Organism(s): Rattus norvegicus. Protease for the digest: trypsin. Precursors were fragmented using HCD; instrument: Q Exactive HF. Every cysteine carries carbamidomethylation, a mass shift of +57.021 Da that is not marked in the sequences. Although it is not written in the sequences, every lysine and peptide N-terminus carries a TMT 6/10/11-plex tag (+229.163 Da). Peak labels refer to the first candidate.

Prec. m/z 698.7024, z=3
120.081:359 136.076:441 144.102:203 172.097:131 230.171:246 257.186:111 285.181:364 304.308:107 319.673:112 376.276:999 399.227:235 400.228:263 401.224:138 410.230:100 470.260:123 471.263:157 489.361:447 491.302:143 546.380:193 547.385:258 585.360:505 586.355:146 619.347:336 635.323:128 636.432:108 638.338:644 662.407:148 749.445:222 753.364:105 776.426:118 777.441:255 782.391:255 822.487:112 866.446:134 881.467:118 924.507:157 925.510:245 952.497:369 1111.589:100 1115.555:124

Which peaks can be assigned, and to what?
- 120.081: immonium F
- 136.076: immonium Y
- 230.171: tag ion
- 319.673: y5(2+)
- 635.323: b3
- 638.338: y5
- 753.364: y6
- 782.391: b4
- 866.446: y7
- 881.467: b5
- 924.507: a6
- 952.497: b6
- 1115.555: b7

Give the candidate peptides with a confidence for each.
FEEFVAYLIDPHTQR
Estimated probability: 99%

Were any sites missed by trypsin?
None.

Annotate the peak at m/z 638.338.
m/z: 638.338 | Ion: y5 | Description: the last 5 residues (PHTQR), charge 1+